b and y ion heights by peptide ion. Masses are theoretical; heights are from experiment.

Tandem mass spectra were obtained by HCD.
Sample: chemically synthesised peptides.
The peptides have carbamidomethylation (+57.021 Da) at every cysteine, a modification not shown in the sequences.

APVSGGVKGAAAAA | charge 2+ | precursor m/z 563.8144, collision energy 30
[161.092, 50.0] y2
[169.097, 75.0] b2
[232.129, 6.0] y3
[268.166, 43.0] b3
[355.198, 21.0] b4
[412.219, 7.0] b5
[412.735, 8.0] b10++
[448.253, 32.0] b11++
[469.241, 5.0] b6
[483.772, 67.0] b12++
[519.291, 38.0] b13++
[528.296, 48.0] y13++
[559.320, 9.0] y7
[568.309, 18.0] b7
[696.404, 10.0] b8
[715.410, 9.0] y9
[753.425, 5.0] b9
[772.431, 33.0] y10
[824.462, 15.0] b10
[859.463, 100.0] y11
[895.500, 33.0] b11
[958.532, 40.0] y12
[966.537, 50.0] b12
[1037.574, 4.0] b13
[1055.584, 5.0] y13

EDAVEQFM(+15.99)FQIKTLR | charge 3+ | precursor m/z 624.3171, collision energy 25
[175.119, 3.0] y1
[245.077, 14.0] b2
[288.203, 1.0] y2
[316.114, 24.0] b3
[379.748, 2.0] y6++
[389.251, 5.0] y3
[415.182, 5.0] b4
[453.282, 6.0] y7++
[517.346, 4.0] y4
[526.800, 12.0] y8++
[544.225, 1.0] b5
[600.334, 41.0] y9++
[630.430, 3.0] y5
[664.363, 41.0] y10++
[728.884, 100.0] y11++
[758.488, 2.0] y6
[778.419, 21.0] y12++
[813.937, 14.0] y13++
[871.451, 3.0] y14++
[905.557, 3.0] y7
[1052.592, 1.0] y8
[1199.661, 1.0] y9

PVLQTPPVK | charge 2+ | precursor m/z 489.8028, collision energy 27
[147.113, 10.0] y1
[197.128, 49.0] b2
[310.213, 9.0] b3
[343.234, 3.0] y3
[391.742, 3.0] y7++
[438.271, 5.0] b4
[440.287, 27.0] y4
[539.319, 8.0] b5
[541.334, 18.0] y5
[636.372, 3.0] b6
[669.393, 19.0] y6
[782.477, 100.0] y7
[832.493, 5.0] b8
[881.545, 20.0] y8

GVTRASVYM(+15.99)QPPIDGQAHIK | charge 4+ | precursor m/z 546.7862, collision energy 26
[147.113, 3.0] y1
[157.097, 3.0] b2
[260.197, 3.0] y2
[286.661, 2.0] b6++
[327.190, 5.0] y6++
[336.195, 1.0] b7++
[359.201, 10.0] y10+++
[384.704, 2.0] y7++
[397.256, 2.0] y3
[417.727, 5.0] b8++
[450.899, 4.0] y12+++
[468.293, 3.0] y4
[489.772, 15.0] y9++
[491.245, 11.0] b9++
[505.254, 8.0] y13+++
[538.298, 100.0] y10++
[555.274, 6.0] b10++
[572.315, 8.0] b6
[602.328, 3.0] y11++
[603.800, 2.0] b11++
[653.373, 8.0] y6
[671.383, 33.0] b7
[675.845, 9.0] y12++
[676.683, 5.0] y18+++
[757.377, 3.0] y13++
[768.400, 12.0] y7
[834.447, 21.0] b8
[881.484, 2.0] y8
[978.537, 7.0] y9
[981.482, 6.0] b9
[1075.589, 8.0] y10
[1109.541, 4.0] b10